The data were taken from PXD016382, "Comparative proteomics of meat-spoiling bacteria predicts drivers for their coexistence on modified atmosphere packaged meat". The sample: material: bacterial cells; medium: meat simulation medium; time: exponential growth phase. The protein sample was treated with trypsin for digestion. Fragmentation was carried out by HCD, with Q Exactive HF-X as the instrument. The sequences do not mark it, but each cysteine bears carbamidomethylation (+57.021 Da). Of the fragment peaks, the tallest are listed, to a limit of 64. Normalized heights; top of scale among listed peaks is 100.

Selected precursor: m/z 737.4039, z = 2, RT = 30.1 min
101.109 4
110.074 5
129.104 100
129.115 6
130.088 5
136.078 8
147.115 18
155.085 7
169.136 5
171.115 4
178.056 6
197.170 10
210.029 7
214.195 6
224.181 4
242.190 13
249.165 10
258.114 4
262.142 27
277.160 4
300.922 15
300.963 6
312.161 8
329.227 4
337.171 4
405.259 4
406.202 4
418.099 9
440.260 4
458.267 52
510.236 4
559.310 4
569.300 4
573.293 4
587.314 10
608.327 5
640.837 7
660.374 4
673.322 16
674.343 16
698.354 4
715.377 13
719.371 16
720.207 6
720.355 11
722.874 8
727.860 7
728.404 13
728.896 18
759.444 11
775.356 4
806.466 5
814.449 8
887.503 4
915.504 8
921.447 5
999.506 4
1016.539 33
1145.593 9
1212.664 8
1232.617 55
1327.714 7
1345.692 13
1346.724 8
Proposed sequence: KISETTVQEPVDK
Confidence: almost certain, 99%
Could also be: none
PTMs: none | Elemental formula: C63H108N16O24 | Error: +14.2 ppm | Source protein: G5 domain-containing protein (CNY62_06125, A0A1D2KGJ2) | Protein's organism: Brochothrix thermosphacta | Measured neutral mass: 1472.793 Da
Labelled peaks: 101.109 is a1; 129.104 is y1-H2O; 130.088 is y1-NH3; 147.115 is y1; 214.195 is a2; 224.181 is b2-H2O; 242.190 is b2; 262.142 is y2; 312.161 is internal PVD; 329.227 is b3; 440.260 is b4-H2O; 458.267 is b4; 559.310 is b5; 569.300 is y5-H2O; 573.293 is y10 2+; 587.314 is y5; 715.377 is y6; 728.404 is prec-H2O 2+; 728.896 is prec-NH3 2+; 759.444 is b7; 814.449 is y7; 887.503 is b8; 999.506 is b9-NH3; 1016.539 is b9; 1145.593 is y10; 1212.664 is b11; 1232.617 is y11; 1345.692 is y12